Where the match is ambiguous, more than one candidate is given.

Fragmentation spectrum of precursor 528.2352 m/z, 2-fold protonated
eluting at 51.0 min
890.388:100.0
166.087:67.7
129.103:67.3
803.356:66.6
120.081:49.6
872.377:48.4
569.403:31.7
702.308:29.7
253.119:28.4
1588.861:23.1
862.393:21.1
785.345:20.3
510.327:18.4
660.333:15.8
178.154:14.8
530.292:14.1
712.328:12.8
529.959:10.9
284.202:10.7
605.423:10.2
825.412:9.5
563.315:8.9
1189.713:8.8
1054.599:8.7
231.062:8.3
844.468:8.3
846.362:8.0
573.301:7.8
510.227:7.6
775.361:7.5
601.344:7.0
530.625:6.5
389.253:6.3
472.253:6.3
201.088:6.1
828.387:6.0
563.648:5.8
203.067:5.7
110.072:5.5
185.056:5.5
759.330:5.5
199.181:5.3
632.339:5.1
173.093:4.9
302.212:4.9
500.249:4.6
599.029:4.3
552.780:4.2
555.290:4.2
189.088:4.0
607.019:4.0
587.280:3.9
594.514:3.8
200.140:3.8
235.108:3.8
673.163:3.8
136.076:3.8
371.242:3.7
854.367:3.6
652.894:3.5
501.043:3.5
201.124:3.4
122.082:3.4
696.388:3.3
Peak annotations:
166.087,y1 +F
253.119,y2 +S
712.328,y6
825.412,y7 +I
231.062,b2 +DD
500.249,b4 +IR
587.280,b5 +S
702.308,b6 +D
803.356,b7 +T
890.388,b8 +S
235.108,y2-H2O
785.345,b7-H2O
872.377,b8-H2O
203.067,a2
472.253,a4
775.361,a7
862.393,a8
189.088,int(TS)
120.081,F immonium
Ranking:
  DDIRSDTSF [firm]
Mods: none; Molecular formula: C43H66N12O19; Theoretical neutral mass: 1054.4567 Da; Mass error: -0.8 ppm; Explained intensity: 55%; Backbone bonds with an ion: 7 of 8; Protein's organism: Homo sapiens; Order not shown by the fragments: none

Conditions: The sample was obtained from Homo sapiens. The sample: strain: HCT116; material: colon cancer cells. No digest: the peptides were measured without adding a protease. Mass spectrometer: Orbitrap Fusion Lumos.